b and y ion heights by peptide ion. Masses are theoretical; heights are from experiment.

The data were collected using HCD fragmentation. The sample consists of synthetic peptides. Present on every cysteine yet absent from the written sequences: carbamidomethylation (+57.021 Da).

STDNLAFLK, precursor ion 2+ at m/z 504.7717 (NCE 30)
1) 820.4564 : 100 "y7"
2) 189.0870 : 43 "b2"
3) 478.3024 : 41 "y4"
4) 705.4294 : 35 "y6"
5) 147.1128 : 33 "y1"
6) 407.2653 : 32 "y3"
7) 260.1969 : 23 "y2"
8) 591.3865 : 19 "y5"
9) 921.5040 : 7 "y8"
10) 418.1569 : 5 "b4"
11) 304.1139 : 4 "b3"
12) 461.2556 : 4 "y8(2+)"
13) 531.2409 : 3 "b5"

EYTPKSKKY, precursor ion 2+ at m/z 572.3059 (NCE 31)
1) 750.4509 : 100 "y6"
2) 481.7689 : 57 "b8(2+)"
3) 293.1132 : 54 "b2"
4) 426.2529 : 42 "y7(2+)"
5) 851.4985 : 39 "y7"
6) 375.7291 : 37 "y6(2+)"
7) 310.1761 : 30 "y2"
8) 182.0812 : 19 "y1"
9) 834.4356 : 16 "b7"
10) 394.1609 : 15 "b3"
11) 507.7846 : 15 "y8(2+)"
12) 525.3031 : 15 "y4"
13) 653.3981 : 9 "y5"
14) 962.5306 : 8 "b8"
15) 327.2027 : 5 "y5(2+)"
16) 706.3406 : 5 "b6"
17) 438.2711 : 3 "y3"

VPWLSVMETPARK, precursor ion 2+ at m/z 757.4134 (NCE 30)
1) 707.8792 : 100 "y12(2+)"
2) 1018.5350 : 92 "y9"
3) 832.4346 : 53 "y7"
4) 1131.6190 : 47 "y10"
5) 1317.6984 : 31 "y11"
6) 931.5030 : 28 "y8"
7) 383.2078 : 27 "b3"
8) 197.1284 : 25 "b2"
9) 496.2918 : 22 "b4"
10) 572.3515 : 22 "y5"
11) 659.3528 : 19 "y11(2+)"
12) 701.3940 : 19 "y6"
13) 471.3038 : 15 "y4"
14) 583.3239 : 11 "b5"
15) 147.1128 : 7 "y1"
16) 566.3132 : 7 "y10(2+)"
17) 466.2551 : 6 "y8(2+)"
18) 682.3923 : 6 "b6"
19) 684.3607 : 5 "b12(2+)"
20) 813.4327 : 5 "b7"
21) 509.7711 : 2 "y9(2+)"
22) 942.4753 : 2 "b8"

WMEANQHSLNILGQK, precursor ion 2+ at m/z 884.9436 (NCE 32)
1) 332.1928 : 100 "y3"
2) 445.2769 : 67 "y4"
3) 1009.5789 : 53 "y9"
4) 872.5200 : 51 "y8"
5) 147.1128 : 47 "y1"
6) 318.1271 : 36 "b2"
7) 672.4039 : 31 "y6"
8) 791.9039 : 29 "y14(2+)"
9) 1211.5262 : 27 "b10"
10) 1324.6102 : 27 "b11"
11) 447.1697 : 26 "b3"
12) 726.3837 : 26 "y13(2+)"
13) 1251.6804 : 24 "y11"
14) 275.1714 : 18 "y2"
15) 1437.6943 : 17 "b12"
16) 558.3610 : 16 "y5"
17) 661.8624 : 16 "y12(2+)"
18) 897.3672 : 15 "b7"
19) 1322.7175 : 15 "y12"
20) 662.8088 : 12 "b11(2+)"
21) 785.4880 : 12 "y7"
22) 984.3992 : 12 "b8"
23) 1451.7601 : 12 "y13"
24) 606.2667 : 11 "b10(2+)"
25) 1097.4833 : 11 "b9"
26) 1137.6375 : 11 "y10"

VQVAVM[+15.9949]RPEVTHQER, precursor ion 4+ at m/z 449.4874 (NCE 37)
1) 175.1190 : 100 "y1"
2) 228.1343 : 100 "b2"
3) 432.2201 : 97 "y3"
4) 995.4905 : 90 "y8"
5) 569.2791 : 83 "y4"
6) 670.3267 : 76 "y5"
7) 734.8699 : 59 "y12(2+)"
8) 285.1432 : 55 "y4(2+)"
9) 649.8171 : 38 "y10(2+)"
10) 327.2027 : 34 "b3"
11) 699.3513 : 34 "y11(2+)"
12) 498.2489 : 31 "y8(2+)"
13) 769.3951 : 28 "y6"
14) 304.1616 : 24 "y2"
15) 576.2994 : 24 "y9(2+)"
16) 335.6670 : 17 "y5(2+)"
17) 466.5700 : 14 "y11(3+)"
18) 490.2490 : 14 "y12(3+)"
19) 385.2012 : 10 "y6(2+)"
20) 898.4377 : 10 "y7"

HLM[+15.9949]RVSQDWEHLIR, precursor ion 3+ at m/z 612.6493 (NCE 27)
1) 849.9409 : 100 "y13(2+)"
2) 492.2400 : 95 "b8(2+)"
3) 793.3988 : 90 "y12(2+)"
4) 853.4679 : 57 "y6"
5) 175.1190 : 48 "y1"
6) 538.3460 : 48 "y4"
7) 251.1503 : 43 "b2"
8) 585.2797 : 43 "b9(2+)"
9) 667.3886 : 38 "y5"
10) 427.2376 : 29 "y6(2+)"
11) 649.8010 : 29 "b10(2+)"
12) 718.3304 : 24 "b11(2+)"
13) 269.6766 : 19 "y4(2+)"
14) 288.2030 : 14 "y2"
15) 774.8724 : 14 "b12(2+)"
16) 831.4145 : 14 "b13(2+)"
17) 983.4727 : 14 "b8"
18) 334.1979 : 10 "y5(2+)"
19) 401.2871 : 10 "y3"
20) 484.7511 : 10 "y7(2+)"
21) 554.2867 : 10 "b4"
22) 968.4948 : 10 "y7"
23) 1183.5854 : 10 "y9"

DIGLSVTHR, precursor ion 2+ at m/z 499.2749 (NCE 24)
1) 769.4315 : 100 "y7"
2) 599.3260 : 89 "y5"
3) 385.2194 : 84 "y7(2+)"
4) 286.1397 : 55 "b3"
5) 229.1183 : 35 "b2"
6) 441.7614 : 24 "y8(2+)"
7) 413.2256 : 19 "y3"
8) 512.2939 : 19 "y4"
9) 399.2238 : 11 "b4"
10) 712.4100 : 11 "y6"
11) 356.7086 : 10 "y6(2+)"
12) 175.1190 : 6 "y1"
13) 300.1666 : 5 "y5(2+)"
14) 312.1779 : 5 "y2"
15) 486.2558 : 5 "b5"

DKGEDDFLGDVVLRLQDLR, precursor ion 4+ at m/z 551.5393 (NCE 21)
1) 642.3751 : 100 "y11(2+)"
2) 807.3156 : 37 "b7"
3) 506.8167 : 21 "y8(2+)"
4) 698.9172 : 14 "y12(2+)"
5) 613.8644 : 13 "y10(2+)"
6) 556.3510 : 11 "y9(2+)"
7) 660.2471 : 10 "b6"
8) 288.2030 : 8 "y2"
9) 457.2825 : 8 "y7(2+)"
10) 460.7034 : 7 "b8(2+)"
11) 466.2805 : 7 "y12(3+)"
12) 404.1614 : 4 "b7(2+)"
13) 428.5858 : 4 "y11(3+)"
14) 546.7277 : 4 "b10(2+)"
15) 920.3996 : 4 "b8"
16) 489.2142 : 3 "b9(2+)"
17) 1092.4480 : 3 "b10"
18) 371.2364 : 2 "y9(3+)"
19) 400.7405 : 2 "y6(2+)"
20) 596.2618 : 2 "b11(2+)"
21) 515.3033 : 1 "y13(3+)"

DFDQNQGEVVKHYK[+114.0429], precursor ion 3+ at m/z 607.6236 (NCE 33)
1) 779.8840 : 100 "y12(2+)"
2) 561.2780 : 72 "y3"
3) 261.1557 : 64 "y1"
4) 1073.5739 : 62 "y8"
5) 263.1026 : 61 "b2"
6) 689.3729 : 60 "y4"
7) 424.2191 : 55 "y2"
8) 658.3413 : 51 "y10(2+)"
9) 788.4413 : 47 "y5"
10) 887.5098 : 33 "y6"
11) 537.2905 : 27 "y8(2+)"
12) 722.3706 : 26 "y11(2+)"
13) 378.1296 : 23 "b3"
14) 601.3198 : 19 "y9(2+)"
15) 1016.5524 : 16 "y7"
16) 508.7798 : 10 "y7(2+)"
17) 1201.6324 : 7 "y9"
18) 1315.6753 : 7 "y10"